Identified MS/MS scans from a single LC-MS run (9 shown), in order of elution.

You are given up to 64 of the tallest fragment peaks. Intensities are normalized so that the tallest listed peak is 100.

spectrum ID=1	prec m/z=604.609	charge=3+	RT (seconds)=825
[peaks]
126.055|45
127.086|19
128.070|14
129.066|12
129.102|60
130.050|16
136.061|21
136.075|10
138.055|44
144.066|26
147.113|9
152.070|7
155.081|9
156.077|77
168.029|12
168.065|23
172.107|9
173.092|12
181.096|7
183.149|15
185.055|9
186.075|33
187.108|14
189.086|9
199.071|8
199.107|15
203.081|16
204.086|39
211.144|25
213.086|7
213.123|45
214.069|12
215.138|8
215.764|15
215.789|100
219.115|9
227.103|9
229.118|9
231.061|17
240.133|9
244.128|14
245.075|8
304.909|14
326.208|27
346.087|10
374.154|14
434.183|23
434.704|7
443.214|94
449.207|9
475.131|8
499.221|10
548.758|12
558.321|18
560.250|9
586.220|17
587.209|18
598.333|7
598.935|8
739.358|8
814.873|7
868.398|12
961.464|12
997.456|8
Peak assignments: y1 (156.08), b2 (231.06), y9^2 (548.76), y7 (868.40), y8^2 (499.22), b3 (346.09), y6 (739.36), y8 (997.46), precursor-17^3 (598.94), b4 (475.13), y7^2 (434.70)
Leading candidate: DDDEKLVEEQNRNAH
Conf.: 90%

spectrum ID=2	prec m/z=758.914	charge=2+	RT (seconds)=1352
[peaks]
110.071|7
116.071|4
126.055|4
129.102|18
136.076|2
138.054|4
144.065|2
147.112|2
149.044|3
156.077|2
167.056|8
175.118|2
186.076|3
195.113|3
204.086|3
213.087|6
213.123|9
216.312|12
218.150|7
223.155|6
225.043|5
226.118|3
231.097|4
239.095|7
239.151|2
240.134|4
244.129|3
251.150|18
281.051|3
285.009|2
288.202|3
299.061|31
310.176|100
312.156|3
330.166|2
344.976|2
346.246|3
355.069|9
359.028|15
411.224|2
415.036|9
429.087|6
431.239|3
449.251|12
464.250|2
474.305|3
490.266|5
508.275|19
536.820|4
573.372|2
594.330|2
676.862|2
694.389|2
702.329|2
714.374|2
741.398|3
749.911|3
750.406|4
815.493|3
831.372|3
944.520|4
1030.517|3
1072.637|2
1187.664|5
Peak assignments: y1-18 (129.10), y2 (218.15), b2-18 (213.09), y10 (1187.66), precursor-17^2 (750.41), b2 (231.10), y9^2 (536.82), b7 (831.37), y3 (346.25), b3-18 (312.16), y4 (474.31), precursor-18^2 (749.91), y7 (815.49), y5 (573.37), b3 (330.17), y9 (1072.64), y1 (147.11), b6 (702.33), b12-18^2 (676.86), y10^2 (594.33), y12^2 (694.39)
Leading candidate: (+42.01)-STVDKEELVQKAK
Conf.: 90%

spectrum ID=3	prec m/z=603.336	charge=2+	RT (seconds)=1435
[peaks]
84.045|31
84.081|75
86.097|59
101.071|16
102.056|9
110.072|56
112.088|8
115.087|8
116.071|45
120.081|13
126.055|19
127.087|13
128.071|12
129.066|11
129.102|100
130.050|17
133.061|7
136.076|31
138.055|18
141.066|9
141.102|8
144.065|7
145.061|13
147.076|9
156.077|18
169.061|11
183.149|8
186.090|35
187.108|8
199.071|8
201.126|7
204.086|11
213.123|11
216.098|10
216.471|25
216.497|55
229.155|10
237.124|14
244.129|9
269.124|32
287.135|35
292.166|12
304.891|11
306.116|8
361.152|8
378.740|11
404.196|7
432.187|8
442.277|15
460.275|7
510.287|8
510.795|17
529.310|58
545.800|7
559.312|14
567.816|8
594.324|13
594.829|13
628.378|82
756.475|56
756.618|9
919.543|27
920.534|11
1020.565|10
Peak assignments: y6 (628.38), imm. K-17 (84.08), y5 (529.31), y7 (756.48), y1 (116.07), b2 (186.09), b3 (287.14), b3-18 (269.12), imm. Y (136.08), y8 (919.54), y9^2 (510.80), y4 (442.28), y10-17^2 (559.31), precursor-17^2 (594.83), precursor-18^2 (594.32), int. YK (292.17), y7^2 (378.74), b2-17 (169.06), int. NT (216.10), y2 (187.11), y10^2 (567.82), b9^2 (510.29), b4-18 (432.19), imm. R-17 (112.09), b10^2 (545.80), y8^2 (460.28)
Leading candidate: ANTYKVSVRAP
Conf.: 99%

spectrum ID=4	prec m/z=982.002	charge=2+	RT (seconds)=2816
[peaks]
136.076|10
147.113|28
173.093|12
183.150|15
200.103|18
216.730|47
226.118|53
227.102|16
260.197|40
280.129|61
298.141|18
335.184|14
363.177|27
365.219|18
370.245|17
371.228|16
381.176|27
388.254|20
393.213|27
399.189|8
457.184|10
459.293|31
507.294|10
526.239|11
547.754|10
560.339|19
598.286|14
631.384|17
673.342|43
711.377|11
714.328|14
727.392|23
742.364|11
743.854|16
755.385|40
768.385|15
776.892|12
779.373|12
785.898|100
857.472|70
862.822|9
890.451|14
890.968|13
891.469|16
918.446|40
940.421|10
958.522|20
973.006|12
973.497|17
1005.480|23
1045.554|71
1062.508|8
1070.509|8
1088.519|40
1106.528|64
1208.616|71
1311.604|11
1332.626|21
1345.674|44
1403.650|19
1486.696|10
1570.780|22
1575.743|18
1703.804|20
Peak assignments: y14^2 (785.90), y11 (1208.62), y10 (1045.55), y8 (857.47), b10 (1106.53), b3 (280.13), int. PQ (226.12), y12 (1345.67), y12^2 (673.34), b7 (755.39), y2 (260.20), b10-18 (1088.52), b8 (918.45), y4 (459.29), y1 (147.11), b4 (393.21), int. PQH (363.18), a7 (727.39), b9 (1005.48), y14 (1570.78), b12 (1332.63), y3 (388.25), y9 (958.52), b16 (1703.80), y5 (560.34), b13 (1403.65), b15 (1575.74), a4 (365.22), int. AQ (200.10), int. PEA (298.14), y3-18 (370.25), y6 (631.38), b14-18^2 (743.85), y3-17 (371.23), int. PE (227.10), y16^2 M+1 (891.47), a8 (890.45), int. PEATAQ (598.29), y16^2 (890.97), b15-18^2 (779.37), int. AT (173.09), y14-18^2 (776.89), int. PQHY (526.24), b14-18 (1486.70), imm. Y (136.08), int. TPEA (399.19)
Leading candidate: (-17.03)-QAPLPQHYSTPEATAQIK
Conf.: 99%

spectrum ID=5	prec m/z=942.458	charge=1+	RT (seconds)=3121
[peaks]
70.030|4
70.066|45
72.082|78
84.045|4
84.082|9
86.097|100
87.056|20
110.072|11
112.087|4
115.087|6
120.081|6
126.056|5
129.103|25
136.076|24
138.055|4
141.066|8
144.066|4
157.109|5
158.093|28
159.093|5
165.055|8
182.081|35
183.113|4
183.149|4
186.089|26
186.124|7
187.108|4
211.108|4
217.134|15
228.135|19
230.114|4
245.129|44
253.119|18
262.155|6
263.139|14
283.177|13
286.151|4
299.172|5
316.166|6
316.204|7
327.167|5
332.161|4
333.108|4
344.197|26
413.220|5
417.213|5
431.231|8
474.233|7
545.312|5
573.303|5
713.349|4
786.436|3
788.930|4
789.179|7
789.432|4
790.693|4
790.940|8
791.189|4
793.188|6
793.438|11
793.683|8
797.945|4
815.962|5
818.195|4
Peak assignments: imm. V (72.08), imm. P (70.07), y1 (182.08), int. PFV (344.20), imm. Y (136.08), int. PFVS (431.23), b5 (474.23), imm. F (120.08), int. APF (316.17), a4 (299.17), b6 (573.30), a6 (545.31), b4 (327.17), y6 (713.35), b3 (230.11)
Leading candidate: SAAPFVSTY
Conf.: 99%

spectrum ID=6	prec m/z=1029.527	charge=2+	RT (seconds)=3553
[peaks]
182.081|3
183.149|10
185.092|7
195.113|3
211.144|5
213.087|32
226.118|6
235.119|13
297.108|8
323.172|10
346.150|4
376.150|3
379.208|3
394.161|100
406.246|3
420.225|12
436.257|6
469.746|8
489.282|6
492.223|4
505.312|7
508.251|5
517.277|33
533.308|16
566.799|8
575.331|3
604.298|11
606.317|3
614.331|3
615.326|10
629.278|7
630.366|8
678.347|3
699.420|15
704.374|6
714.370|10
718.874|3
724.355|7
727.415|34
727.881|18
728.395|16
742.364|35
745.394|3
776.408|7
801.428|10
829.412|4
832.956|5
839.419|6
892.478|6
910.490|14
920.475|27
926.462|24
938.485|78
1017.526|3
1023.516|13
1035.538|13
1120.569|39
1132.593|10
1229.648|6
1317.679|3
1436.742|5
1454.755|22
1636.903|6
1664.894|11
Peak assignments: y3 (394.16), b9 (938.49), y10 (1120.57), b7 (742.36), int. PPPPQ (517.28), int. PD (213.09), b9-18 (920.48), y8 (926.46), b14 (1454.76), b14^2 (727.88), int. PPQPI (533.31), a9 (910.49), y9 (1023.52), b10 (1035.54), b2 (235.12), int. PPPQ (420.23), y5 (604.30), b16 (1664.89), int. PPQ (323.17), b11 (1132.59), b12^2 (615.33), a7 (714.37), int. LP-28 (183.15), b11^2 (566.80), int. PPPQPI (630.37), b9^2 (469.75), y2 (297.11), int. PD-28 (185.09), b7-18 (724.36), b15^2 (776.41), b6 (629.28), a16 (1636.90), b8 (839.42), b12 (1229.65), int. PQ (226.12), int. PQPI (436.26), b16^2 (832.96), b14-18 (1436.74), int. LP (211.14), b5 (492.22), b3-18 (346.15), y7 (829.41), int. PPPPQP (614.33), b10-18 (1017.53), int. PP (195.11), b14-18^2 (718.87), y1 (182.08), b12-18^2 (606.32), int. GAHL (379.21), y3-18 (376.15)
Leading candidate: HPEGAHLPVPPPPQPIPDY
Conf.: 99%

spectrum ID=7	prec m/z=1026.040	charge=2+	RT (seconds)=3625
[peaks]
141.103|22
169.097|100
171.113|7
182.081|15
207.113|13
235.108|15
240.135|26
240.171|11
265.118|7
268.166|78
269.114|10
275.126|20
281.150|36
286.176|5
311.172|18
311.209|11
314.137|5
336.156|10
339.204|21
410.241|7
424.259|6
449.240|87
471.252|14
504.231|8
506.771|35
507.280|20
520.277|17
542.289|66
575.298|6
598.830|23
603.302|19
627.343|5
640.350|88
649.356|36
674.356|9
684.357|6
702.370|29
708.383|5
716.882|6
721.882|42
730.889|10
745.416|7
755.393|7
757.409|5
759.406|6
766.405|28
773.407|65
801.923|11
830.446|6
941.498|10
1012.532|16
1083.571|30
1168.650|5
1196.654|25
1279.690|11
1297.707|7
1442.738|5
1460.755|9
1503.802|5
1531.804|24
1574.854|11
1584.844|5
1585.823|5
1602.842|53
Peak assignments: int. AP (169.10), b14-18^2 (640.35), y4 (449.24), int. VAP (268.17), b12^2 (542.29), b8 (773.41), b17 (1602.84), b15-18^2 (721.88), y2 (281.15), b14^2 (649.36), b11^2 (506.77), b12 (1083.57), b7 (702.37), b16^2 (766.41), int. APA (240.14), b13 (1196.65), b16 (1531.80), b13^2 (598.83), int. AP-28 (141.10), int. VAPA (339.20), b2 (275.13), b6 (603.30), int. APAA (311.17), y5 (520.28), b11 (1012.53), y1 (182.08), int. YA (235.11), b10^2 (471.25), int. YA-28 (207.11), a17 (1574.85), b17^2 (801.92), b14-18 (1279.69), b15^2 (730.89), int. TYA (336.16), b10 (941.50), b15 (1460.76), b5 (504.23), a8 (745.42), int. TY (265.12), b14 (1297.71), b8-18 (755.39), int. AV (171.11), int. PAAAI (424.26), b7-18 (684.36), a16 (1503.80), b17-18 (1584.84), int. AIT (286.18)
Leading candidate: HHTGAVVAPAAAITYAAPAVY
Conf.: 99%

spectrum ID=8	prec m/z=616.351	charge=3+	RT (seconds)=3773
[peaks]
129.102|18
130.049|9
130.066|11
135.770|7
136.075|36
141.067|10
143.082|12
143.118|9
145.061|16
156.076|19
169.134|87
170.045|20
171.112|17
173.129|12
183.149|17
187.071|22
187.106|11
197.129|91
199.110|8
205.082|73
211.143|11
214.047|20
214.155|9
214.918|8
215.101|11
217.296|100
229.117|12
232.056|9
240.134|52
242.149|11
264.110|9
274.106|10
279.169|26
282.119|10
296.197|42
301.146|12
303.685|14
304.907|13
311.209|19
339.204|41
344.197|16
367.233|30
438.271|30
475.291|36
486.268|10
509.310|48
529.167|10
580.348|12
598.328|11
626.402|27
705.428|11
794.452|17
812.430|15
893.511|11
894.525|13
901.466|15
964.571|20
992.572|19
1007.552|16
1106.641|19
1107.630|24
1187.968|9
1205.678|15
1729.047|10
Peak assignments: y2 (205.08), b3 (240.13), b6 (509.31), int. PVV (296.20), b4 (339.20), b5 (438.27), int. APVV (367.23), y2-18 (187.07), a4 (311.21), y9 (901.47), y8-18 (812.43), b2 (143.08), b7 (580.35), int. VAA (242.15)
Leading candidate: AAPVVAAAPVVAARAEVVDA
Conf.: 90%

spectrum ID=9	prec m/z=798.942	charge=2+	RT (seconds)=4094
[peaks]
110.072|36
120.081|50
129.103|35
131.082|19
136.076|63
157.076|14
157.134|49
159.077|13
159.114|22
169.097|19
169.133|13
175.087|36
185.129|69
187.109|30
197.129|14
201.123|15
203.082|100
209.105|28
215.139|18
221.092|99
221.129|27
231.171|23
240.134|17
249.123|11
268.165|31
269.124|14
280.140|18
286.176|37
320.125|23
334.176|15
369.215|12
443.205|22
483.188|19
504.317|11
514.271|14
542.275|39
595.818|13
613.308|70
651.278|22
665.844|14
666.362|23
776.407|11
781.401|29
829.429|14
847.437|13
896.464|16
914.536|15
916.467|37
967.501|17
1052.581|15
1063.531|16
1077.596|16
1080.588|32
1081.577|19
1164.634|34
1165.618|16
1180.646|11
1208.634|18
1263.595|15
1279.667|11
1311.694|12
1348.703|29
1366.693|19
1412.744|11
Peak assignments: b2 (185.13), imm. Y (136.08), imm. F (120.08), a2 (157.13), b3 (286.18), y11 (1164.63), b10 (1080.59), b3-18 (268.17), b13-18 (1348.70), y2 (231.17), b13 (1366.69), b11 (1208.63), b9 (967.50), b8 (896.46), y10 (1077.60), y9 (914.54), a10 (1052.58), b11-18^2 (595.82), y12 (1311.69), b12 (1279.67), y13 (1412.74), a11 (1180.65)
Leading candidate: ALTFSYGRALQASVL
Conf.: 99%

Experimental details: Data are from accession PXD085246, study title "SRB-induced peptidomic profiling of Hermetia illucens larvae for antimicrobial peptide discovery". Taxon: Hermetia illucens. Sample conditions: material: whole larvae; time: fifth-instar larvae, 24 h after challenge; treatment: untreated control; extract: 8 M urea lysate, ultrafiltration filtrate (peptides). A protease was not used on the sample before the peptides were measured. MS instrument: Q Exactive HF-X | fragmentation: HCD.